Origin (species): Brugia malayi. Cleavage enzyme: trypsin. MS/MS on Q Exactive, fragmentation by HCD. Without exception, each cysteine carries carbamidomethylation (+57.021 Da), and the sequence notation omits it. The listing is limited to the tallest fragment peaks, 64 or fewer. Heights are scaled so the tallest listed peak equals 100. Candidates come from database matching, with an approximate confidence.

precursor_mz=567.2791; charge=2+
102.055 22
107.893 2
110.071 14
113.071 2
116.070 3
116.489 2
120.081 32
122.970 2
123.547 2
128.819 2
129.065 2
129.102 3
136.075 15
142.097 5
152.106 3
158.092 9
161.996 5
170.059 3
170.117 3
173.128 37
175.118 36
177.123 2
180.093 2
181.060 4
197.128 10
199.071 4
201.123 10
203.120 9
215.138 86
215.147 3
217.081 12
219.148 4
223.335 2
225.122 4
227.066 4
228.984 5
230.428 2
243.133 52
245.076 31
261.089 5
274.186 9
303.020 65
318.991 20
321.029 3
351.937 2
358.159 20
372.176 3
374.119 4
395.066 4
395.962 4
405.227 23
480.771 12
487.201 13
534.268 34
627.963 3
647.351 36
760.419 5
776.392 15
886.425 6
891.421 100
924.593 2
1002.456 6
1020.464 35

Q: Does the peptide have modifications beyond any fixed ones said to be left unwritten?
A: No reportable modification.

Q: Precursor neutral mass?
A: Subtract 1.00728 from the m/z and multiply the result by 2: 1132.544 Da.

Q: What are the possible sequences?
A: LEDELEMVR
Confidence: 0.99

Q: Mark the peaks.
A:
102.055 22 imm(E)
107.893 2 none
110.071 14 none
113.071 2 none
116.070 3 none
116.489 2 none
120.081 32 none
122.970 2 none
123.547 2 none
128.819 2 none
129.065 2 none
129.102 3 none
136.075 15 none
142.097 5 none
152.106 3 none
158.092 9 y1-NH3+
161.996 5 none
170.059 3 none
170.117 3 none
173.128 37 none
175.118 36 y1+
177.123 2 none
180.093 2 none
181.060 4 none
197.128 10 none
199.071 4 none
201.123 10 none
203.120 9 none
215.138 86 a2+
215.147 3 none
217.081 12 internal-ED-CO
219.148 4 none
223.335 2 none
225.122 4 b2-H2O+
227.066 4 internal-ED-H2O
228.984 5 none
230.428 2 none
243.133 52 b2+
245.076 31 internal-ED
261.089 5 internal-EM
274.186 9 y2+
303.020 65 none
318.991 20 none
321.029 3 none
351.937 2 none
358.159 20 b3+
372.176 3 internal-ELE
374.119 4 internal-EDE
395.066 4 none
395.962 4 none
405.227 23 y3+
480.771 12 none
487.201 13 b4+
534.268 34 y4+
627.963 3 none
647.351 36 y5+
760.419 5 none
776.392 15 y6+
886.425 6 none
891.421 100 y7+
924.593 2 none
1002.456 6 y8-H2O+
1020.464 35 y8+

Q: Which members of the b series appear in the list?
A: b2, b3 and b4.

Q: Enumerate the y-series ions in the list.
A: y1, y2, y3, y4, y5, y6, y7 and y8.

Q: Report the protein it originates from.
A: Bm6960 (Bm6960, A0A0J9Y8Y0), residues 99 to 107; it is shared, with other genes numbering 1.

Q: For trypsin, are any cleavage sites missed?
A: No, none.